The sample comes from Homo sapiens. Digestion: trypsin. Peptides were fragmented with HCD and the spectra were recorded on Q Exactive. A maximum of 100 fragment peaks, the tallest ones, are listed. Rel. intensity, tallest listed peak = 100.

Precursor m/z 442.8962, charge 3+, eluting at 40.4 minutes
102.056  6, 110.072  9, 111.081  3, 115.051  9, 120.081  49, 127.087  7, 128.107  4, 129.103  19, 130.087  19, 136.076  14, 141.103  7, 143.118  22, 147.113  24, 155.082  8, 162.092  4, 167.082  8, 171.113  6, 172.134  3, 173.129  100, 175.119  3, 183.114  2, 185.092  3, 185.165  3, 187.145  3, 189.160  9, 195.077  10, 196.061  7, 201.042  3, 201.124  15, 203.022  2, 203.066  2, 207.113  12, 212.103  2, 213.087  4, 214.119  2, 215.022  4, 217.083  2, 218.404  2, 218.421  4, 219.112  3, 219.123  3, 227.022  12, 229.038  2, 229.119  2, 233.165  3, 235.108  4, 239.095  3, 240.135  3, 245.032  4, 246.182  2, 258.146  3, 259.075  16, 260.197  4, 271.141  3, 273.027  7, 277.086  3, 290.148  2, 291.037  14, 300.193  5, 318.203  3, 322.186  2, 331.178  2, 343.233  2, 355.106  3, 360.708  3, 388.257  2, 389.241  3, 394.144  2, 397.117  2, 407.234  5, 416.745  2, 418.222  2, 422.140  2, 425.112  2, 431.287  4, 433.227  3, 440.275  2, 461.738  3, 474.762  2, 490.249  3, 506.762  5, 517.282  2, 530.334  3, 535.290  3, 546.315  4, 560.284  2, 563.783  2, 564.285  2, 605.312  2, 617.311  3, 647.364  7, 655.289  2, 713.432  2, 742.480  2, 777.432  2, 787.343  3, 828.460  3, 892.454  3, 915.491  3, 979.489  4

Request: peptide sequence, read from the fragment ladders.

With m/z 442.8962 and charge 3+, the precursor has a neutral mass of 1325.667 Da.

y ladder as read from the C-terminus, with water plus a proton (19.018) as the base:
y1 147.113: +128.095 = K
y2 260.197: +113.084 = L/I
y3 407.234: +147.037 = M(+15.99)
y4 535.290: +128.056 = Q
y(n) 777.432: +242.142 = a gap (could be E + L/I, or K + N, in either order)
y(n) 892.454: +115.022 = D
y(n) 979.489: +87.035 = S
From the final y ion to the full peptide (MH+): 347.19 = an unread stretch

These singly charged ions give only part of the sequence: <347.19>SD<242.142>QM(+15.99)LK. Each L may be isoleucine.

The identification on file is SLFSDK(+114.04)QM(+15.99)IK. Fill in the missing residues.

347.19 Da is SLF, whose residues add up to 347.185.
242.142 Da is K(+114.04), whose residues add up to 242.138.
Total: 1325.665 Da calculated, 1325.667 Da from the precursor.

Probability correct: 0.99
Identified fragments: 120.081 Imm-F, 129.103 y1-H2O, 130.087 y1-NH3, 147.113 y1, 173.129 a2, 183.114 b2-H2O, 201.124 b2, 260.197 y2, 343.233 y3-CH4SO, 407.234 y3, 490.249 y7 2+, 517.282 y4-H2O, 535.290 y4, 563.783 y8 2+, 564.285 y8 2+ isotope, 713.432 y5-CH4SO, 777.432 y5, 828.460 y6-CH4SO, 892.454 y6, 915.491 y7-CH4SO, 979.489 y7